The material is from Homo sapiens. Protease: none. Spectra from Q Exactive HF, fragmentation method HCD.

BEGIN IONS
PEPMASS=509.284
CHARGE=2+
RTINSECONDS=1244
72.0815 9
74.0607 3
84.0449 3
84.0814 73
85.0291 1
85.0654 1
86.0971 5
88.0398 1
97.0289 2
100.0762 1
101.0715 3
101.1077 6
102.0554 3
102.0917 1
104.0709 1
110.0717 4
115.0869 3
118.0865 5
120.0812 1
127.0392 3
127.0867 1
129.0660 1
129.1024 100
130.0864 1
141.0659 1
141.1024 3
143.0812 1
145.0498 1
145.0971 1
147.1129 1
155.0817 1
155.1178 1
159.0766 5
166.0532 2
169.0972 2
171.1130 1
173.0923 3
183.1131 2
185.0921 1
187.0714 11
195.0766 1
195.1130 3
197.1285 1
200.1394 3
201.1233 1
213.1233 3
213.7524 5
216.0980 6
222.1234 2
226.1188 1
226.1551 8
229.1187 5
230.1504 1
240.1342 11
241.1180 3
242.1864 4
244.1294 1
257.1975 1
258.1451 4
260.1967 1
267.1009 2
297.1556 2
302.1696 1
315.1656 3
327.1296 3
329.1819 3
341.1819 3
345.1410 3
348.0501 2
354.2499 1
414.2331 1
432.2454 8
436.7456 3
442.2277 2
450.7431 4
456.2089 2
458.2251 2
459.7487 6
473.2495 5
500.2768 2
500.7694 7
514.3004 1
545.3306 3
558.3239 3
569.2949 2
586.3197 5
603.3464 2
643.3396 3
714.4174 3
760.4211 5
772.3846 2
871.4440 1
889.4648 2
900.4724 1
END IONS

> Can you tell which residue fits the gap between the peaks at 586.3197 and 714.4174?
The distance between the peaks is 128.0977, which fits the residue mass of lysine (K), 128.0950.

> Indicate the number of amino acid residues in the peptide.
Residues: 9.

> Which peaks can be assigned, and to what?
118.0865 -> y1 +V | 432.2454 -> y4 +KGE | 545.3306 -> y5 +I | 760.4211 -> y7 +SQ | 889.4648 -> y8 +E | 258.1451 -> b2 +KE | 586.3197 -> b5 +SQI | 714.4174 -> b6 +K | 900.4724 -> b8 +GE | 450.7431 -> b8^2+ | 100.0762 -> y1-18 | 229.1187 -> y2-18 | 414.2331 -> y4-18 | 240.1342 -> b2-18 | 241.1180 -> b2-17 | 456.2089 -> b4-17 | 569.2949 -> b5-17 | 442.2277 -> b8-17^2+ | 101.1077 -> a1 | 230.1504 -> a2 | 558.3239 -> a5 | 500.2768 -> parent-18^2+ | 500.7694 -> parent-17^2+ | 297.1556 -> int(KGE-18) | 315.1656 -> int(KGE) | 327.1296 -> int(ESQ-18) | 329.1819 -> int(SQI) | 345.1410 -> int(ESQ) | 458.2251 -> int(ESQI) | 72.0815 -> V immonium | 84.0449 -> E-18 immonium | 84.0814 -> K-17 immonium | 86.0971 -> L/I immonium | 101.0715 -> Q immonium | 102.0554 -> E immonium

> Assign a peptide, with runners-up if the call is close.
1. KESQIKGEV | almost certain, 99%

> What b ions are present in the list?
b2, b5, b6 and b8.